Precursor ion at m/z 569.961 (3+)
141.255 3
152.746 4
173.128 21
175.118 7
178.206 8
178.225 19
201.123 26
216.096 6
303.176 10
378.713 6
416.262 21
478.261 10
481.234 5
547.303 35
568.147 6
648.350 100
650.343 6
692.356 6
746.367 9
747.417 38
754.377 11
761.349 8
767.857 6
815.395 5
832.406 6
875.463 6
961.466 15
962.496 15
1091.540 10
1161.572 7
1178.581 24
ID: VTSK(gg)SESQVTMLQR (99%)
Mods: a diglycine remnant of ubiquitin on K4 | Monoisotopic mass: 1706.8621 Da | Cleavages seen: 11 of 13 | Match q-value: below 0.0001 | Organism: Homo sapiens | Precursor neutral mass: 1706.861 Da | Residues the ladder does not order: V1-T2, S3-K4
Explained peaks: 173.128 = a(2), 175.118 = y(1), 201.123 = b(2), 216.096 = internal SQ, 303.176 = y(2), 416.262 = y(3), 481.234 = b(8)²⁺, 547.303 = y(4), 648.350 = y(5), 746.367 = b(6), 747.417 = y(6), 754.377 = y(12)²⁺, 815.395 = b(7)-H2O, 875.463 = y(7), 961.466 = b(8), 962.496 = y(8), 1091.540 = y(9), 1161.572 = b(10), 1178.581 = y(10)

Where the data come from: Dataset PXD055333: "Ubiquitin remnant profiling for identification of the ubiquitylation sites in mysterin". Organism of origin: Homo sapiens. Digestion was done with trypsin. Note that the data were acquired on Orbitrap Fusion Lumos with HCD fragmentation.